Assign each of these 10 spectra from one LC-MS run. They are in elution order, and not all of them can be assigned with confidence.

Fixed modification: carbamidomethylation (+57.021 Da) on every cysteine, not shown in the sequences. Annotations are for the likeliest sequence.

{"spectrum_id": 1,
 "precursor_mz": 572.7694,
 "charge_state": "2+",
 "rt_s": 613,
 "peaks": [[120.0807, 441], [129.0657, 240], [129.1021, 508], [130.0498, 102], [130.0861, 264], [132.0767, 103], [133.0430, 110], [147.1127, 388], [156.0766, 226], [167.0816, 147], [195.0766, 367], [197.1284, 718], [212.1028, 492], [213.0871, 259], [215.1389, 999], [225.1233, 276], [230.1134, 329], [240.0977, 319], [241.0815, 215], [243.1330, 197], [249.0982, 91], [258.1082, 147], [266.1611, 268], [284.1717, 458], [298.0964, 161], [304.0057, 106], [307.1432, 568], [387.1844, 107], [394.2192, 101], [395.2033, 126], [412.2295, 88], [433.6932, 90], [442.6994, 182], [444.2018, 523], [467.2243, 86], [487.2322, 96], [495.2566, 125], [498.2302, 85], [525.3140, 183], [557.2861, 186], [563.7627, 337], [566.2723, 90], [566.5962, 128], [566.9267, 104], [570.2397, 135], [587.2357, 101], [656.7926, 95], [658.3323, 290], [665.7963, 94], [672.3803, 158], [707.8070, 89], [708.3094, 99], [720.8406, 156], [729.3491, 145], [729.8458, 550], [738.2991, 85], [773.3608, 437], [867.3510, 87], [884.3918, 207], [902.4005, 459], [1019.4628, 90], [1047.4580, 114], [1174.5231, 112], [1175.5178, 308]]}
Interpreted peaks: {"147.1127": "y1", "307.1432": "y2", "444.2018": "y3", "557.2861": "y4", "658.3323": "y5", "773.3608": "y6", "387.1844": "y6²⁺", "902.4005": "y7", "243.1330": "b2", "129.1021": "y1-H2O", "130.0861": "y1-NH3", "884.3918": "y7-H2O", "442.6994": "y7-H2O²⁺", "225.1233": "b2-H2O", "570.2397": "b5-H2O", "215.1389": "a2", "563.7627": "p-H2O²⁺", "467.2243": "internal DTLH", "133.0430": "imm(C(cam))"}
Likeliest peptide: ELEDTLHCK (prob. 0.99)
Monoisotopic mass: 1143.5230 Da | Precursor mass error: +1.1 ppm | Backbone bonds with an ion: 7 of 8 | Source protein: NACHT, LRR and PYD domains-containing protein 13 (NLRP13, Q86W25) | Neutral mass: 1143.524 Da | Stretches of unproven order: E1-L2

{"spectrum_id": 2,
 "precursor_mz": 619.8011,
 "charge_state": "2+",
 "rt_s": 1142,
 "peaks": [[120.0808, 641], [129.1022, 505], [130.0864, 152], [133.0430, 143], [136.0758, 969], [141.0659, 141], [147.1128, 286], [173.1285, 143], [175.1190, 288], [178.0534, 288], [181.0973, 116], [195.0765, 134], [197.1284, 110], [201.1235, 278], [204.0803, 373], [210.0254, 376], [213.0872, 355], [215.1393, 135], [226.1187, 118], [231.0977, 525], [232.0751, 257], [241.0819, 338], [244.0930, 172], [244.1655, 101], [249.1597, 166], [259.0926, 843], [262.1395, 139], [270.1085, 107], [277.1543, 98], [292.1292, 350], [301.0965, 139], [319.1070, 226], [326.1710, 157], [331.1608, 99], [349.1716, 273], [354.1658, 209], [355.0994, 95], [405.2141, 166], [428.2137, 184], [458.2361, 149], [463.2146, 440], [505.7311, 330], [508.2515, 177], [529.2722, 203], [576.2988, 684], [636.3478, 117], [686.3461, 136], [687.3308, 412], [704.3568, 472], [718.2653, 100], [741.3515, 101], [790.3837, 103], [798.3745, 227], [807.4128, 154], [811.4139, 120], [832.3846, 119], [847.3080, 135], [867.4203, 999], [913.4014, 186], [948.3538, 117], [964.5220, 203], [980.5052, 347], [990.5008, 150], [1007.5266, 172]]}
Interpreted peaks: {"147.1128": "y1", "262.1395": "y2", "349.1716": "y3", "463.2146": "y4", "576.2988": "y5", "704.3568": "y6", "867.4203": "y7", "980.5052": "y8", "259.0926": "b2", "129.1022": "y1-H2O", "130.0864": "y1-NH3", "331.1608": "y3-H2O", "686.3461": "y6-H2O", "687.3308": "y6-NH3", "241.0819": "b2-H2O", "354.1658": "b3-H2O", "231.0977": "a2", "249.1597": "internal IY-CO", "277.1543": "internal IY", "292.1292": "internal YQ", "405.2141": "internal IYQ", "136.0758": "imm(Y)"}
Likeliest peptide: EEIYQLNSDK (prob. 0.99)
Monoisotopic mass: 1237.5826 Da | Precursor mass error: +4.0 ppm | Backbone bonds with an ion: 8 of 9 | Source protein: Alpha-methylacyl-CoA racemase (AMACR, Q9UHK6) | Neutral mass: 1237.588 Da | Stretches of unproven order: none

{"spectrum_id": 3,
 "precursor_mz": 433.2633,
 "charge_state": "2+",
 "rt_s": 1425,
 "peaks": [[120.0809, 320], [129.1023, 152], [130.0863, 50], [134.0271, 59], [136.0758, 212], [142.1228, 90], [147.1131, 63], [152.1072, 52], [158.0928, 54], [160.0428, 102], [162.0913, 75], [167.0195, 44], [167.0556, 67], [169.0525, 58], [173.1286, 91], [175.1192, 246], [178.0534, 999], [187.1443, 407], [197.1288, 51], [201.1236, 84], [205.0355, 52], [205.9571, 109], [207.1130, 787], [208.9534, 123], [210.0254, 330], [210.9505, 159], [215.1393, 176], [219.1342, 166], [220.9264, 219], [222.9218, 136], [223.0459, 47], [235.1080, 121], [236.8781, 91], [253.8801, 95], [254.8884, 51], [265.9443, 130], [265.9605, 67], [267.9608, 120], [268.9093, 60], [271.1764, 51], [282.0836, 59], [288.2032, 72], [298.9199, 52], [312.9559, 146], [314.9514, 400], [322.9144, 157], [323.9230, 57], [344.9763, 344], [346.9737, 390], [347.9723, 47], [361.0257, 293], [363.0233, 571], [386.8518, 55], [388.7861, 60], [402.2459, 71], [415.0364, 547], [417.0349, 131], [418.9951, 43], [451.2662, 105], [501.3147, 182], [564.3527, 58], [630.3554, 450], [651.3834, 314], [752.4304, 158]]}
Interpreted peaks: {"175.1192": "y1", "288.2032": "y2", "451.2662": "y3", "564.3527": "y4", "651.3834": "y5", "752.4304": "y6", "215.1393": "b2", "158.0928": "y1-NH3", "271.1764": "y2-NH3", "197.1288": "b2-H2O", "187.1443": "a2", "136.0758": "imm(Y)"}
Likeliest peptide: LTSLYLR (prob. 0.90) or LTSLYIR (prob. 0.10)
These differ only by I and L, which have the same mass.
Monoisotopic mass: 864.5069 Da | Precursor mass error: +5.9 ppm | Backbone bonds with an ion: 6 of 6 | Neutral mass: 864.512 Da | Stretches of unproven order: none

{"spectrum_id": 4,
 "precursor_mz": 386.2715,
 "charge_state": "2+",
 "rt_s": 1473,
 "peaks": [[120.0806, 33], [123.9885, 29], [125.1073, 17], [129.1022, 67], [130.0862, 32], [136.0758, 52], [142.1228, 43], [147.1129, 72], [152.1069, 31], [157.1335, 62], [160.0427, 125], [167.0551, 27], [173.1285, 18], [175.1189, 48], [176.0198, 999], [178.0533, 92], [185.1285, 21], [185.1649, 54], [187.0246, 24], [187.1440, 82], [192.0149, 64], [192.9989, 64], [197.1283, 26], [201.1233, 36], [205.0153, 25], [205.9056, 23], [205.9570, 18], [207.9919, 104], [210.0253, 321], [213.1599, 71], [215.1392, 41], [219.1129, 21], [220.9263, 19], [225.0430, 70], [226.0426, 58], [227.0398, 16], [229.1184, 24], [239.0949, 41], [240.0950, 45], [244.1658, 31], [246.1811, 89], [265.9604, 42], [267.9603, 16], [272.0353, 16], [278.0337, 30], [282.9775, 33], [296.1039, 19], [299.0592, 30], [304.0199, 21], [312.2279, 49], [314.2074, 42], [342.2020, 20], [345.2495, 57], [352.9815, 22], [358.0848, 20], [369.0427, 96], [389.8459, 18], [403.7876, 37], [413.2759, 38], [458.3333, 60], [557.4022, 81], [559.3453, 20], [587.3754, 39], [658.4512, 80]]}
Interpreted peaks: {"147.1129": "y1", "246.1811": "y2", "345.2495": "y3", "458.3333": "y4", "557.4022": "y5", "658.4512": "y6", "215.1392": "b2", "314.2074": "b3", "129.1022": "y1-H2O", "130.0862": "y1-NH3", "197.1283": "b2-H2O", "187.1440": "a2"}
Likeliest peptide: LTVIVVK (prob. 0.99)
Monoisotopic mass: 770.5266 Da | Precursor mass error: +2.4 ppm | Backbone bonds with an ion: 6 of 6 | Source protein: Piwi-like protein 1 (PIWIL1, Q96J94) | Neutral mass: 770.528 Da | Stretches of unproven order: none

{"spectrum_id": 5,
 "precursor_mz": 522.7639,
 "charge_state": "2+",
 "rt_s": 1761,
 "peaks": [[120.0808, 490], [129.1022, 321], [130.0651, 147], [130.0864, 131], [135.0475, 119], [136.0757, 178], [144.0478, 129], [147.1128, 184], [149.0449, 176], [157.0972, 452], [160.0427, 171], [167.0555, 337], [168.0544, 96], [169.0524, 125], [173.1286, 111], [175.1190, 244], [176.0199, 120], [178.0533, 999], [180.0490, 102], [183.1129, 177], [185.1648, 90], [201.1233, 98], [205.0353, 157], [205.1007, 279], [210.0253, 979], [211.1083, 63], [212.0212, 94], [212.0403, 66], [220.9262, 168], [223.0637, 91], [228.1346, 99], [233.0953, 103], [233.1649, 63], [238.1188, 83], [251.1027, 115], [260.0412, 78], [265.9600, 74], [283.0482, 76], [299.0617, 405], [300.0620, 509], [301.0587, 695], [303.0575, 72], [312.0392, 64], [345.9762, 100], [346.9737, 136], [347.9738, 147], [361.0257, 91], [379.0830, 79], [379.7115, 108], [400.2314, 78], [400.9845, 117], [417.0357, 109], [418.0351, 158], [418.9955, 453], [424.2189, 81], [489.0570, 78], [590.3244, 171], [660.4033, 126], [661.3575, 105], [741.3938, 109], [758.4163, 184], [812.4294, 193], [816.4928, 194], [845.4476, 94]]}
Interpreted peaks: {"147.1128": "y1", "424.2189": "y3", "741.3938": "y6", "812.4294": "y7", "233.0953": "b2", "129.1022": "y1-H2O", "130.0864": "y1-NH3", "205.1007": "a2", "120.0808": "imm(F)", "136.0757": "imm(Y)"}
Likeliest peptide: TMAGFINYK (prob. 0.90)
Monoisotopic mass: 1043.5110 Da | Precursor mass error: +2.1 ppm | Backbone bonds with an ion: 4 of 8 | Source protein: Trafficking protein particle complex subunit 11 (TRAPPC11, Q7Z392) | Neutral mass: 1043.513 Da | Stretches of unproven order: T1-M2, G4-I6, N7-Y8

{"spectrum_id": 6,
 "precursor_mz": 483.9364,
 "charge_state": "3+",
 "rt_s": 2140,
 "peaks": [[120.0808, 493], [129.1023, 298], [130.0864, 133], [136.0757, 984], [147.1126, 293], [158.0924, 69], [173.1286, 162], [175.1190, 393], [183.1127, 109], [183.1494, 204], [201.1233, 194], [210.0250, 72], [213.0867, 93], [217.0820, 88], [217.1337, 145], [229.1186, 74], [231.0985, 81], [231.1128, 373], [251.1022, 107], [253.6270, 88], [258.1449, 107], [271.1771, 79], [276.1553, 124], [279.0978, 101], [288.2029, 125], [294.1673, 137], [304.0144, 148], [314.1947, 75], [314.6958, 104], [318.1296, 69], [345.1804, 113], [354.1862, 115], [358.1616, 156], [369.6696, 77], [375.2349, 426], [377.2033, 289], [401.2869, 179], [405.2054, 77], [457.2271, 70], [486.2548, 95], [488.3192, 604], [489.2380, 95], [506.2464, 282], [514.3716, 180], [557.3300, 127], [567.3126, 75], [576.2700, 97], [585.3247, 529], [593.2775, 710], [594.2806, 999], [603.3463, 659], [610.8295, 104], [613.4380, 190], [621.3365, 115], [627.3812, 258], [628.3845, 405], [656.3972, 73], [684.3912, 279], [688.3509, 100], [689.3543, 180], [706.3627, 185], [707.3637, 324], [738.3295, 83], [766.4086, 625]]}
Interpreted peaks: {"175.1190": "y1", "288.2029": "y2", "375.2349": "y3", "488.3192": "y4", "603.3463": "y5", "766.4086": "y6", "486.2548": "b4", "585.3247": "b5", "684.3912": "b6", "158.0924": "y1-NH3", "271.1771": "y2-NH3", "567.3126": "b5-H2O", "557.3300": "a5", "656.3972": "a6", "358.1616": "internal VEE", "457.2271": "internal VEEV", "136.0757": "imm(Y)"}
Likeliest peptide: KVEEVVYDLSIR (prob. 0.99)
Monoisotopic mass: 1448.7875 Da | Precursor mass error: -0.1 ppm | Backbone bonds with an ion: 8 of 11 | Source protein: Translin (TSN, Q15631) | Neutral mass: 1448.787 Da | Stretches of unproven order: K1-E4

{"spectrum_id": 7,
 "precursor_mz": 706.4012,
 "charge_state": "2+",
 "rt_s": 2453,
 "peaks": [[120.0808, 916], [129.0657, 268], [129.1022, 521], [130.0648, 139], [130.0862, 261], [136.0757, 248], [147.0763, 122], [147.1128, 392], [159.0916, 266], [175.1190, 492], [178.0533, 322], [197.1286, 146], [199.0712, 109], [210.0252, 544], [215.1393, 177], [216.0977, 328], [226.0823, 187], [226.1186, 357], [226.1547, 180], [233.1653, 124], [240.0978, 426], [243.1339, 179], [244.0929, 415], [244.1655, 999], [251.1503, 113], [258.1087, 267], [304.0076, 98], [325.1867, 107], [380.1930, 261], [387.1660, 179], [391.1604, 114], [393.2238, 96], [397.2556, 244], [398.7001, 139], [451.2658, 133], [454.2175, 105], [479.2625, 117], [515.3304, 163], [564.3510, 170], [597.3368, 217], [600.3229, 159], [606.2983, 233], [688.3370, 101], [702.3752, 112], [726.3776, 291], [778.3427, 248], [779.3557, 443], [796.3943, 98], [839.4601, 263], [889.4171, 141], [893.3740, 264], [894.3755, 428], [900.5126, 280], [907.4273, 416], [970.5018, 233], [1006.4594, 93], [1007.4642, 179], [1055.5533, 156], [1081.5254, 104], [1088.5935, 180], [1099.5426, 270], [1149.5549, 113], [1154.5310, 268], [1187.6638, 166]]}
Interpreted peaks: {"147.1128": "y1", "244.1655": "y2", "244.0929": "b2", "391.1604": "b3", "1055.5533": "b9", "129.1022": "y1-H2O", "130.0862": "y1-NH3", "226.1547": "y2-H2O", "226.0823": "b2-H2O", "688.3370": "b6-H2O", "216.0977": "a2", "451.2658": "internal ITHV", "120.0808": "imm(F)"}
Likeliest peptide: NEFTITHVLIPK (prob. 0.90)
Monoisotopic mass: 1410.7871 Da | Precursor mass error: +0.5 ppm | Backbone bonds with an ion: 5 of 11 | Source protein: STAM-binding protein (STAMBP, O95630) | Neutral mass: 1410.788 Da | Stretches of unproven order: N1-E2, T4-L9
Looks chimeric with: EQFLDGDGWTSR (2+), giving y1 175.1190, b2 258.1087, y5 606.2983, y7 778.3427, y8 893.3740, y9 1006.4594

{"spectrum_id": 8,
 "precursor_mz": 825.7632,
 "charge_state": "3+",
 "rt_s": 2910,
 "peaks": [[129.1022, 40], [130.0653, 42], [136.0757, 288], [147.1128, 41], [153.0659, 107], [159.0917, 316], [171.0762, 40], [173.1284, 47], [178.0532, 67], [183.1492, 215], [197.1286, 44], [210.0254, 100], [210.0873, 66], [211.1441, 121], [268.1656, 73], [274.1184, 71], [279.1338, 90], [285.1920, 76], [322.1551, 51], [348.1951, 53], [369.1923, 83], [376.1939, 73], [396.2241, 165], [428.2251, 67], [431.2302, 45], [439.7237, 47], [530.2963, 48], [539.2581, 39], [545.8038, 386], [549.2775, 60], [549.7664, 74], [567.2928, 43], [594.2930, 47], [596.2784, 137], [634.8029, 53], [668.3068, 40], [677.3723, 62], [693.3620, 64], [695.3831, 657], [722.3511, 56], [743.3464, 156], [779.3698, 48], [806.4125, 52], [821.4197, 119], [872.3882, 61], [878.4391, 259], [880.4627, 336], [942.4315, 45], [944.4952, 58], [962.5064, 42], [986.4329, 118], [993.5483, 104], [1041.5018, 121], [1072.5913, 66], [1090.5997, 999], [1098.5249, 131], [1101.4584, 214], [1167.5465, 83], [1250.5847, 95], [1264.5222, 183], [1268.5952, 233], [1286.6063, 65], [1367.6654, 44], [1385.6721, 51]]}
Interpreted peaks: {"147.1128": "y1", "428.2251": "y4", "695.3831": "y7", "348.1951": "y7²⁺", "880.4627": "y9", "993.5483": "y10", "1090.5997": "y11", "545.8038": "y11²⁺", "197.1286": "b2", "530.2963": "b5", "693.3620": "b6", "821.4197": "b7", "878.4391": "b8", "1041.5018": "b9", "1098.5249": "b10", "1286.6063": "b12", "1385.6721": "b13", "129.1022": "y1-H2O", "677.3723": "y7-H2O", "806.4125": "y8-NH3", "1072.5913": "y11-H2O", "1167.5465": "b11-H2O", "1268.5952": "b12-H2O", "1367.6654": "b13-H2O", "183.1492": "internal PL-CO", "211.1441": "internal PL", "268.1656": "internal PLG", "396.2241": "internal PLGQ", "431.2302": "internal PYGL", "549.2775": "internal PGLSGH", "594.2930": "internal PYGLY", "722.3511": "internal PYGLYQ", "136.0757": "imm(Y)"}
Likeliest peptide: VPYGLYQGYGSTVPLGQPGLSGHK (prob. 0.70) or PVYGLYQGYGSTVPLGQPGLSGHK (prob. 0.25)
The order of two neighbouring residues is in doubt.
Neutral mass: 2474.268 Da

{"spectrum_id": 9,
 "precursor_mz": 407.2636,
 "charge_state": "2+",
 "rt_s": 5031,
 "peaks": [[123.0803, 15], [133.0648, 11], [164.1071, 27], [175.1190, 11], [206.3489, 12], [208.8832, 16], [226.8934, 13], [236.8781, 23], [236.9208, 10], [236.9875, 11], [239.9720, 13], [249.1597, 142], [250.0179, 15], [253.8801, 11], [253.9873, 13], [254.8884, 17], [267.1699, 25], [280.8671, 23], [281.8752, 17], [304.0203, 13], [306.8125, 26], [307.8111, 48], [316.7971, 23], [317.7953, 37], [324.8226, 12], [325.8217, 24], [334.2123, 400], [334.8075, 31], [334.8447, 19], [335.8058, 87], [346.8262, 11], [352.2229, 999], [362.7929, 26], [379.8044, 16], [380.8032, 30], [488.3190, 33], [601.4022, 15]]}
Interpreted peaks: {"175.1190": "y1", "488.3190": "y4", "601.4022": "y5"}
Likeliest peptide: [Acetyl]-GLLSILR (prob. 0.90)
Monoisotopic mass: 812.5120 Da | Precursor mass error: +0.8 ppm | Backbone bonds with an ion: 3 of 6 | Neutral mass: 812.513 Da | Stretches of unproven order: G1-L2, S4-L6

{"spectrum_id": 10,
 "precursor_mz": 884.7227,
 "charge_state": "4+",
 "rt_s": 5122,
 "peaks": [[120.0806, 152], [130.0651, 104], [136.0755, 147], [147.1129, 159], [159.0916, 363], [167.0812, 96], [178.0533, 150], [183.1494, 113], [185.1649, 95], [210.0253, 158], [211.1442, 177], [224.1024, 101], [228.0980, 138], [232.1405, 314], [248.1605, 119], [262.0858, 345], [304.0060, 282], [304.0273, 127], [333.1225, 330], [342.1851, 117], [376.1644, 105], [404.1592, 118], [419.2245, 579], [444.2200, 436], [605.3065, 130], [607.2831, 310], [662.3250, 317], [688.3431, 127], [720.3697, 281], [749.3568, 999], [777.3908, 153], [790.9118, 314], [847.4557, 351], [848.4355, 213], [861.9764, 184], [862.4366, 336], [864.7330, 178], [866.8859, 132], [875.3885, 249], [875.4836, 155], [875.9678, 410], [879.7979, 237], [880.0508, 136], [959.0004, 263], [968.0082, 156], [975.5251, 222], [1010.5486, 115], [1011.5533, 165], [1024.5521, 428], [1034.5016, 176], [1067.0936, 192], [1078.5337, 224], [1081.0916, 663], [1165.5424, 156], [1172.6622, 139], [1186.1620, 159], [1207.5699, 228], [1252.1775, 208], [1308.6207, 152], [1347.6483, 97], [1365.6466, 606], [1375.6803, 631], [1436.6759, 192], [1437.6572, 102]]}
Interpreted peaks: {"232.1405": "y2", "444.2200": "y4", "607.2831": "y5", "720.3697": "y6", "1034.5016": "y8", "1165.5424": "y9", "1375.6803": "y11", "688.3431": "y11²⁺", "790.9118": "b14²⁺", "847.4557": "b15²⁺", "875.9678": "b16²⁺", "968.0082": "b18²⁺", "1024.5521": "b19²⁺", "1081.0916": "b20²⁺", "1186.1620": "b22²⁺", "959.0004": "b18-H2O²⁺", "342.1851": "internal PIM", "136.0755": "imm(Y)", "159.0916": "imm(W)"}
Likeliest peptide: REDVVLGRPMTPTQIGPSLLPIMWQLYPDGR (prob. 0.90)
Monoisotopic mass: 3534.8480 Da | Precursor mass error: +3.9 ppm | Backbone bonds with an ion: 12 of 30 | Source protein: T-cell leukemia/lymphoma protein 1A (TCL1A, P56279) | Neutral mass: 3534.862 Da | Stretches of unproven order: R1-Q14, P17-S18, P21-I22, W24-Q25, P28-D29, G30-R31

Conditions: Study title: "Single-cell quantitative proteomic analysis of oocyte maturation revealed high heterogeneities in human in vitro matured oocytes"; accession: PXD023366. The sample was taken from Homo sapiens. Experimental condition: material: oocyte (single cell); time: germinal vesicle stage; treatment: none (immature). Digestion was done with trypsin. Peptides were fragmented with HCD and the spectra were recorded on Q Exactive HF.